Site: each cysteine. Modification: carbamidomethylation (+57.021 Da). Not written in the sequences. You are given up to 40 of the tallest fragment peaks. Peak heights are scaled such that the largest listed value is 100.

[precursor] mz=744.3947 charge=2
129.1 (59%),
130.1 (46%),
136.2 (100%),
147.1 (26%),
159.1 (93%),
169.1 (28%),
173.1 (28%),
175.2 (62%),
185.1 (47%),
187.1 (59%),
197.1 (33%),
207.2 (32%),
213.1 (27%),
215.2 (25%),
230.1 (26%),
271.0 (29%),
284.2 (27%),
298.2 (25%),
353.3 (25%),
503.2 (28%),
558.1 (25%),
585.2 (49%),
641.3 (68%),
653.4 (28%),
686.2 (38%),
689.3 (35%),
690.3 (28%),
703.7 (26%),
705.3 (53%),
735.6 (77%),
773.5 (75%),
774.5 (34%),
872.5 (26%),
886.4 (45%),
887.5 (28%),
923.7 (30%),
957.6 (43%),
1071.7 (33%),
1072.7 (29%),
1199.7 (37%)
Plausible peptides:
1. QCQNALALAVMLR (0.99)
PTMs: only the fixed ones | Chemical formula: C62H110N20O18S2 | Share of listed intensity explained: 33% | Observed mass: 1486.775 Da | Order taken from the database: Q1-C2, A7-L12
Identified fragments: {"y1": 175.2, "b2-H2O": 271.0, "a4": 503.2, "b5-NH3": 585.2, "prec-H2O²⁺": 735.6, "y7": 773.5, "y7 iso1": 774.5, "y8": 886.4, "y8 iso1": 887.5, "y9": 957.6, "y10": 1071.7, "y11": 1199.7}

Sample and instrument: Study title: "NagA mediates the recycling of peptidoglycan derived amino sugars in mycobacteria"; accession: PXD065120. Source organism: Mycolicibacterium smegmatis. The sample: material: whole cells; medium: Middlebrook 7H9; time: mid-exponential phase (OD600 0.8); genotype: wild type. Digestion was done with trypsin. Data were collected on Orbitrap Fusion. Expect fragment mass errors of up to 0.5 m/z.